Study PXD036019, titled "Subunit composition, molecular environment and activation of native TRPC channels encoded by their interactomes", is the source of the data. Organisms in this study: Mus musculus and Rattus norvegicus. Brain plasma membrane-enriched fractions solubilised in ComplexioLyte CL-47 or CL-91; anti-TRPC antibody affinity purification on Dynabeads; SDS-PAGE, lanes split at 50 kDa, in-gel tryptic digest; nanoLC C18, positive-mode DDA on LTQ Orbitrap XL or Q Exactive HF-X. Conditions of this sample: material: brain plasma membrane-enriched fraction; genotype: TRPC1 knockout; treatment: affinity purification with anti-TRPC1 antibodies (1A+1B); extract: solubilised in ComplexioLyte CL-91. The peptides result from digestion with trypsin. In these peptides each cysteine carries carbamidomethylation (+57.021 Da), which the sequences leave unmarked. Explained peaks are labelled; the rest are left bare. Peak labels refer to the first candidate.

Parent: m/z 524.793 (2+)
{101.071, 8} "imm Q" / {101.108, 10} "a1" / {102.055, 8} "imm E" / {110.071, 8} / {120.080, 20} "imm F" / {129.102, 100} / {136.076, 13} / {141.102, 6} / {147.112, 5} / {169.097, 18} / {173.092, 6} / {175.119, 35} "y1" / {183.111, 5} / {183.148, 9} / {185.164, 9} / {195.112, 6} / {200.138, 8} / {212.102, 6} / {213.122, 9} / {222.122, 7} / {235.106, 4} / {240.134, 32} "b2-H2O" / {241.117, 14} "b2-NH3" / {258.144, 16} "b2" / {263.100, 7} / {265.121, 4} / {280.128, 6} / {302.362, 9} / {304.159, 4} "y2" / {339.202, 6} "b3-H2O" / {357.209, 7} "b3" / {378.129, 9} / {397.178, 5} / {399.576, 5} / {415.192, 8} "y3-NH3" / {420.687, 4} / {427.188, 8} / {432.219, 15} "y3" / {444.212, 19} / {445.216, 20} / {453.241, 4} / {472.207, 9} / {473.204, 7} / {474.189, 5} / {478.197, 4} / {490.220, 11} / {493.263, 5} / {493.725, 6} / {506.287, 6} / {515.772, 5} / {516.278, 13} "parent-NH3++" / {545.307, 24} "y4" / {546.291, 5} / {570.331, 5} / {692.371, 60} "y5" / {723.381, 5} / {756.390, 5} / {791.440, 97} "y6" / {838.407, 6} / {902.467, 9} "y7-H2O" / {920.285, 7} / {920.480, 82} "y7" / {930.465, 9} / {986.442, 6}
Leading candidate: KEVFIQER
Assignment confidence: 0.99
Alternatives: none in contention
Elemental formula: C47H77N13O14
Monoisotopic mass: 1047.5713 Da
Share of listed intensity explained: 53%
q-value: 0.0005
Observed mass: 1047.571 Da
Order not fixed by the main ion series: none